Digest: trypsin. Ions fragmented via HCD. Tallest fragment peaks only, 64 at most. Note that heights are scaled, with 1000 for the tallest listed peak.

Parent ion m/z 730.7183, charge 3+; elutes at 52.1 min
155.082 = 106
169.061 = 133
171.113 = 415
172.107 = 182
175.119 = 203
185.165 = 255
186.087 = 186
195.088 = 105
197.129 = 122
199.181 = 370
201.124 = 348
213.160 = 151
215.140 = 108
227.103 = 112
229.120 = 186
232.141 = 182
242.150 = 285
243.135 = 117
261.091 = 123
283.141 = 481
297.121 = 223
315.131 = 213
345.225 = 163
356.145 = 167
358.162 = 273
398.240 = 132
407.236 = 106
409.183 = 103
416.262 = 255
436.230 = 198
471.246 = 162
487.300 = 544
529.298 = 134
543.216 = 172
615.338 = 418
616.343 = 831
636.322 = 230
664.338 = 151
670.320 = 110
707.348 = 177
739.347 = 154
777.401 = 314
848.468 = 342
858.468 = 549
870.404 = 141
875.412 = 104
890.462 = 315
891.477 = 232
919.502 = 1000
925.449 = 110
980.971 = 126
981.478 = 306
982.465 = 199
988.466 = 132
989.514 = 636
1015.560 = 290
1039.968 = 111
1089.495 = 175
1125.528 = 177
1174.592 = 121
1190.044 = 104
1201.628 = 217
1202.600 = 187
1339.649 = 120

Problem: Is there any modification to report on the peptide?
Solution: The answer is no.

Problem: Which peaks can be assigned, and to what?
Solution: y1 at 175.119, y2 at 232.141, y3 at 345.225, y4 at 416.262, y5 at 487.300, y6 at 616.343, y8 at 858.468, y9 at 989.514, y11 at 1174.592, y12(2+) at 636.322, b2 at 213.160, b4 at 398.240, b8 at 848.468, b9 at 919.502, b12 at 1201.628, a2 at 185.165, int. PG at 155.082, int. IG at 171.113, int. NA at 186.087, int. EL-CO at 215.140, int. AIG at 242.150, int. EL at 243.135, int. ME at 261.091, int. PGQ at 283.141, int. HEAA at 409.183, int. NAIH at 436.230

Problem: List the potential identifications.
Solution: LVNAIHEAAPGQMELEAAIGR
Reliability: very high

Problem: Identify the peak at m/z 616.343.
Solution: At m/z 616.343 the ion is y6, which denotes the last 6 residues (EAAIGR), charge 1+.

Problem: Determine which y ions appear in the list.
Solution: y1, y2, y3, y4, y5, y6, y8, y9, y11 and y12.

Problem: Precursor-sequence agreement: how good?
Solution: Referenced to the computed m/z of 730.7160, the error is +3.1 ppm.